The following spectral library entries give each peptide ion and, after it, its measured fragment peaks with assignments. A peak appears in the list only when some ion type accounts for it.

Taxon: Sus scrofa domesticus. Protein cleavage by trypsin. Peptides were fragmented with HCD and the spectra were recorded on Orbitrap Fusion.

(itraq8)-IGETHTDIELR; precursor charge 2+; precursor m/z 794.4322
	110.071(279) imm H
	175.119(604) y1
	288.203(999) y2
	390.297(200) a1
	418.293(716) b1
	475.314(135) b2
	520.768(142) b7-H2O 2+
	529.774(320) b7 2+
	530.335(912) y4
	604.356(248) b3
	746.404(203) y6
	984.512(309) y8
	1058.541(254) b7
	1170.576(959) y10
Chance of being right: 0.99

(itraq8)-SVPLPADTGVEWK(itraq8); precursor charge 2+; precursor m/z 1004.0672
	157.097(88) GV internal
	284.125(136) PAD internal
	392.240(999) b1
	451.313(500) y1
	463.313(369) a2
	473.297(385) b2-H2O
	491.308(686) b2
	637.393(286) y2
	673.452(121) a4
	701.444(297) b4
	766.434(173) y3
	1306.686(240) y9
	1516.823(174) y11
Chance of being right: 0.99

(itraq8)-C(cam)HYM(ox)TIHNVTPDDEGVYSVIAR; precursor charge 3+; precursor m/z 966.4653
	110.072(890) imm H
	175.119(522) y1
	507.224(249) b5 2+
	602.302(273) b2
	689.324(402) b8 2+
	737.375(242) a3
	765.366(213) b3
	864.497(291) y8
	993.538(391) y9
	1108.561(456) y10
	1126.527(260) b6
	1320.635(999) y12
	1421.687(385) y13
	1520.789(207) y14
Chance of being right: 0.99

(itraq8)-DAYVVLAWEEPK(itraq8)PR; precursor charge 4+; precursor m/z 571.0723
	136.076(820) imm Y
	159.092(455) imm W
	175.119(200) y1
	272.171(150) y2
	401.264(354) y4 2+
	420.235(584) b1
	491.272(625) b2
	623.346(393) y7 2+
	626.346(228) a3
	654.335(999) b3
	658.865(405) y8 2+
	715.406(174) y9 2+
	753.404(607) b4
	801.523(428) y4
	852.473(269) b5
	1059.608(169) y6
Chance of being right: 0.99

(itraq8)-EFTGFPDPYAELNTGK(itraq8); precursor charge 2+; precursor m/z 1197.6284
	136.076(196) imm Y
	434.252(999) b1
	451.316(664) y1
	508.337(246) y2
	581.316(283) b2
	609.380(176) y3
	682.363(276) b3
	739.390(534) b4
	858.463(413) a5
	886.458(571) b5
	1036.579(155) y7
	1098.537(549) b7
	1296.718(294) y9
Chance of being right: 0.99

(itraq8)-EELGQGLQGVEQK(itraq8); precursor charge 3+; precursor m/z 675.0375
	305.208(588) whole tag
	434.248(336) b1
	451.313(999) y1
	562.352(233) y2-NH3
	563.290(269) b2
	708.416(232) y3
	861.450(196) b5
	864.504(200) y5
	918.481(604) b6
Chance of being right: 0.90